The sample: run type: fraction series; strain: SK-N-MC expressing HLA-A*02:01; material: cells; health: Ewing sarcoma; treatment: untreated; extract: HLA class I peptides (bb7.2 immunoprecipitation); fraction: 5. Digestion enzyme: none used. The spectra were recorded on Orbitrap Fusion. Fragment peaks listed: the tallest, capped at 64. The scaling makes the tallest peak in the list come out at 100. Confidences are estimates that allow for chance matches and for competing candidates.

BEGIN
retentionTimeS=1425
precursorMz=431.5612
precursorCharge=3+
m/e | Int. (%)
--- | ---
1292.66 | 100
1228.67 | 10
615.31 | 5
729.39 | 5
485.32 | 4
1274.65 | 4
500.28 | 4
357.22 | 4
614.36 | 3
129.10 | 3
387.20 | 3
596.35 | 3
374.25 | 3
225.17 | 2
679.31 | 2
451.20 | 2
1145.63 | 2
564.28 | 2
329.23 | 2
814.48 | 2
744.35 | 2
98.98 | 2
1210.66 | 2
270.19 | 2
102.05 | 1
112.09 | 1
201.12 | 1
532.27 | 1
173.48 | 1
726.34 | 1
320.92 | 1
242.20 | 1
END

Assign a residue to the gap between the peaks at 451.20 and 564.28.
The difference is 113.08, which corresponds to leucine or isoleucine (L/I), residue mass 113.08.

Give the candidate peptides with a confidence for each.
1) RLSKEDIERM[+15.9949]: secure

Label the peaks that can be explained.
{"y3": 451.20, "y4": 564.28, "y5": 679.31, "b2": 270.19, "b3": 357.22, "b4": 485.32, "b5": 614.36, "b6": 729.39, "y3-64": 387.20, "y4-64": 500.28, "y5-64": 615.31, "y6-64": 744.35, "b5-18": 596.35, "a2": 242.20, "a3": 329.23, "parent": 1292.66, "imm E": 102.05, "imm R-17": 112.09}

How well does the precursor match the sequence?
Referenced to the computed m/z of 431.5591, the error is +4.9 ppm.

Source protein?
Heat shock cognate 71 kDa protein (HSPA8, P11142), residues 509 to 518.

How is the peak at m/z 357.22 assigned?
That's b3 at m/z 357.22, in other words the first 3 residues (RLS), charge 1+.

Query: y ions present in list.
y3, y4 and y5.